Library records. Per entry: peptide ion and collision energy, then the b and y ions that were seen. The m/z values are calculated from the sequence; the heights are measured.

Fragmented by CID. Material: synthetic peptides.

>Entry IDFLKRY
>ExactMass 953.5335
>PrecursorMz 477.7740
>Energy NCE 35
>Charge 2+
182.081	10 y1
229.118	10 b2
338.182	10 y2
363.719	100 y5^2
376.187	14 b3
387.237	18 b6^2
421.232	43 y6^2
466.277	21 y3
489.271	2 b4
579.361	17 y4
726.430	26 y5
773.467	10 b6
841.457	7 y6

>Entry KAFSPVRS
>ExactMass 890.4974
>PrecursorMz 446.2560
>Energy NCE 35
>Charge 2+
200.139	9 b2
229.640	2 y4^2
262.151	2 y2
347.208	6 b3
361.219	1 y3
393.735	9 b7^2
434.240	7 b4
458.272	30 y4
545.304	38 y5
630.361	3 b6
692.373	90 y6
763.410	100 y7

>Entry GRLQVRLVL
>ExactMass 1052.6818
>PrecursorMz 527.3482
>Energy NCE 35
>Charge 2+
214.130	12 b2
231.170	6 y2
277.674	12 b5^2
327.214	6 b3
355.725	67 b6^2
364.245	3 y6^2
412.267	30 b7^2
455.272	12 b4
461.801	100 b8^2
498.837	9 y8^2
500.355	12 y4
554.341	12 b5
599.424	18 y5
710.442	6 b6
727.482	24 y6
840.567	48 y7
922.594	6 b8

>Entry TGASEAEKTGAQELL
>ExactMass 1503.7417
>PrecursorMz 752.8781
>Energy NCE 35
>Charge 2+
245.186	2 y2
317.146	1 b4
374.229	3 y3
446.188	4 b5
502.287	4 y4
517.225	4 b6
566.267	4 b12^2
573.324	3 y5
594.809	2 y11^2
630.789	70 b13^2
638.325	7 y12^2
646.268	15 b7
673.844	23 y13^2
687.331	100 b14^2
702.354	1 y14^2
731.393	14 y7
774.363	10 b8
859.488	14 y8
875.411	10 b9
932.432	8 b10
988.531	10 y9
1003.469	10 b11
1059.568	10 y10
1131.528	12 b12
1188.611	3 y11
1260.570	8 b13
1275.643	2 y12

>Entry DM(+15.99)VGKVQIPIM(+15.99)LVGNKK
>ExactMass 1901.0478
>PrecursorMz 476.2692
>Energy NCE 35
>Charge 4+
182.452	8 y5^3
263.070	9 b2
339.204	4 y9^3
362.138	3 b3
387.694	2 b7^2
389.251	1 y3
403.234	2 y7^2
419.159	2 b4
444.236	5 b8^2
446.272	8 y4
459.776	3 y8^2
492.763	5 b9^2
495.306	2 y13^3
508.302	30 y9^2
514.313	45 y14^3
545.341	3 y5
547.254	100 b5
549.305	5 b10^2
564.844	6 y10^2
596.348	2 y16^3
622.823	3 b11^2
628.873	4 y11^2
658.425	4 y6
678.408	4 y12^2
679.365	3 b12^2
774.381	2 b7
887.466	1 b8